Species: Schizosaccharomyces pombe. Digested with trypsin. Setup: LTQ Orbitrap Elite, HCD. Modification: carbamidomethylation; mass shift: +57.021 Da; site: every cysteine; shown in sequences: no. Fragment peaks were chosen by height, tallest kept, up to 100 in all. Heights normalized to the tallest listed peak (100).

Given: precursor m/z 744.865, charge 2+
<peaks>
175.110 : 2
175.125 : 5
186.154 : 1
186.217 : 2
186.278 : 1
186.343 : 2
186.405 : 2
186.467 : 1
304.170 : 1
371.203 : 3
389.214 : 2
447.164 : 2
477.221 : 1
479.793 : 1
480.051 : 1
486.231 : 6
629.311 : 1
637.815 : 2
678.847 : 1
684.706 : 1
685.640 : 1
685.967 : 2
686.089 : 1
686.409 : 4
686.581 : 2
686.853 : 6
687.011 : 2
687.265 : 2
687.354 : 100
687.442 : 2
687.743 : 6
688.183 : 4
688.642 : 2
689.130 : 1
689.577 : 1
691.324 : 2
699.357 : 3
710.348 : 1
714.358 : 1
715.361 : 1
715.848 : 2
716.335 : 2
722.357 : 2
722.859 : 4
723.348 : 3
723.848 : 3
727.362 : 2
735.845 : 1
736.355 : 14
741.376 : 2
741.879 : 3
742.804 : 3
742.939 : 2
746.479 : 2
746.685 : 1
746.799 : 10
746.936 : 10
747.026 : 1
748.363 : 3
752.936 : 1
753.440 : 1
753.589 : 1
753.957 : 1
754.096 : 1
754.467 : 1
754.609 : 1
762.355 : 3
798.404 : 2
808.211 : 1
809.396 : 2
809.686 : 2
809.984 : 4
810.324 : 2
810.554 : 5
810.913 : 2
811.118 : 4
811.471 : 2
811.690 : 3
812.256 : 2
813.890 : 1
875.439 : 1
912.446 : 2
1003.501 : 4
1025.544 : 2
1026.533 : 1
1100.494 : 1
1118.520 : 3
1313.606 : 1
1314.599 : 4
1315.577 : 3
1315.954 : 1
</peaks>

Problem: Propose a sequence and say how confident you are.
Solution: DVRDQLANLCER (99%)

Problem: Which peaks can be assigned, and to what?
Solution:
m/z 371.203: b3
m/z 447.164: y3-NH3
m/z 486.231: b4
m/z 629.311: y10-NH3²⁺
m/z 637.815: y10²⁺
m/z 678.847: y11-NH3²⁺
m/z 687.354: y11²⁺
m/z 691.324: y5
m/z 710.348: b6-NH3
m/z 727.362: b6
m/z 735.845: precursor-H2O²⁺
m/z 736.355: precursor-NH3²⁺
m/z 762.355: y6
m/z 798.404: b7
m/z 875.439: y7
m/z 912.446: b8
m/z 1003.501: y8
m/z 1025.544: b9
m/z 1100.494: y9-H2O
m/z 1118.520: y9
m/z 1314.599: b11

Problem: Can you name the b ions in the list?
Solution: b3, b4, b6, b7, b8, b9 and b11.

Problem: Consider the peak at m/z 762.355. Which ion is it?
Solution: For m/z 762.355, the assignment is y6: the last 6 residues (ANLCER), charge 1+.

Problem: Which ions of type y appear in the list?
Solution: y5, y6, y7, y8, y9, y10 and y11.